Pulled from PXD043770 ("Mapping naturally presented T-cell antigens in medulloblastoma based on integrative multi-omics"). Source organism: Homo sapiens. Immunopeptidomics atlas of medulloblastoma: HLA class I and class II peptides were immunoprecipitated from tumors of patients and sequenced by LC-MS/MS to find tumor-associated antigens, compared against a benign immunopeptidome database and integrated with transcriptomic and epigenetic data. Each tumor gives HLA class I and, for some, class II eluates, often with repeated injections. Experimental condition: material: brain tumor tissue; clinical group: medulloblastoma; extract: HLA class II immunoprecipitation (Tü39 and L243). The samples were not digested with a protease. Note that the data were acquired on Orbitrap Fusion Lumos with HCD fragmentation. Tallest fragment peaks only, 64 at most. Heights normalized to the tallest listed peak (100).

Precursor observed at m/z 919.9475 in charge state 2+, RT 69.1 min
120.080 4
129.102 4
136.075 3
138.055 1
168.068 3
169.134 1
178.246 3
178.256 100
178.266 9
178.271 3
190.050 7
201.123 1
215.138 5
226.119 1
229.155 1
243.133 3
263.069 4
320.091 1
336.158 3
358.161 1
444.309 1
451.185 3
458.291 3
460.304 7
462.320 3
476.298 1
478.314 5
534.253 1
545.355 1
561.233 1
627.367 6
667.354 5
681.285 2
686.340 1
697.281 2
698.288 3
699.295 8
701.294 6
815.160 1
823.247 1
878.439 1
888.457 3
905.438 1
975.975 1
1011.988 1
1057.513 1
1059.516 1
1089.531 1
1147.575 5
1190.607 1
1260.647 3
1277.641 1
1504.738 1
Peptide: IEDGFSLKEQLQDM[+15.9949]GL
Probability: 90%
Competing matches: none
PTMs: oxidation on M14
Calculated monoisotopic mass: 1837.8768 Da
Mass error: +2.0 ppm
Explained intensity: 12%
Bonds covered: 7 of 15
From protein: Antithrombin-III (SERPINC1, P01008)
Position in protein: 357-372
Order not shown by the fragments: I1-E2, G4-F5, L7-L11, M14-L16
Peaks accounted for: 336.158 [y3] | 451.185 [y4] | 1190.607 [y10] | 1277.641 [y11] | 243.133 [b2] | 358.161 [b3] | 1260.647 [b11] | 561.233 [y5-18] | 1059.516 [y9-18] | 686.340 [b12-17^2] | 215.138 [a2] | 120.080 [imm. F]